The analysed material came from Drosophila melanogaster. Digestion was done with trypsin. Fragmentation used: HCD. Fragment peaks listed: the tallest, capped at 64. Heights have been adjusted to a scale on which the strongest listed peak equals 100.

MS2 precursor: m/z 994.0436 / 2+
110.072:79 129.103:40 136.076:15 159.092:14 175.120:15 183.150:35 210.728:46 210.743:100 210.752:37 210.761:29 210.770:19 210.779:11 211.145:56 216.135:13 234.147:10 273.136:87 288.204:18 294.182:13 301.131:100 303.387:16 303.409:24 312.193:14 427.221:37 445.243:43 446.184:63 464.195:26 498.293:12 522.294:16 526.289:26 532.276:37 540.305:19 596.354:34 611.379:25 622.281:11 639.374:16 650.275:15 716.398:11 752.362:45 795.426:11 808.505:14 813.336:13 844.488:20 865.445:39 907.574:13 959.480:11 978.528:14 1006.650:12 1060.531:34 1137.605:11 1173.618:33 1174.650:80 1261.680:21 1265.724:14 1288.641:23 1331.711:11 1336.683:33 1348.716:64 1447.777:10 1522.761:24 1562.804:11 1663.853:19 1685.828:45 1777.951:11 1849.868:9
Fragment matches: y1-H2O at 129.103, imm(Y) at 136.076, a2 at 183.150, b2 at 211.145, y2-H2O at 216.135, y2 at 234.147, int(PLT-H2O) at 294.182, int(PLT) at 312.193, int(PLTD) at 427.221, y4 at 445.243, b5-H2O at 522.294, int(PLTDV) at 526.289, y5 at 532.276, b5 at 540.305, a6 at 611.379, b6 at 639.374, y7 at 752.362, b8-H2O at 795.426, y8 at 865.445, y9 at 978.528, y11 at 1174.650, y12 at 1261.680, y13 at 1348.716, y14 at 1447.777, y15 at 1562.804, y16 at 1663.853
Candidate: LPLTDVSSPVILGYSPNSK
Match probability: 99%
Molecular formula: C90H147N21O29
Calculated mass: 1986.0674 Da
Precursor error: +2.7 ppm
Matched intensity: 40%
Source protein: Transmembrane protein 11 homolog, mitochondrial (Pmi, Q8IQ56)
Residues: 130-148
Protein's organism: Drosophila melanogaster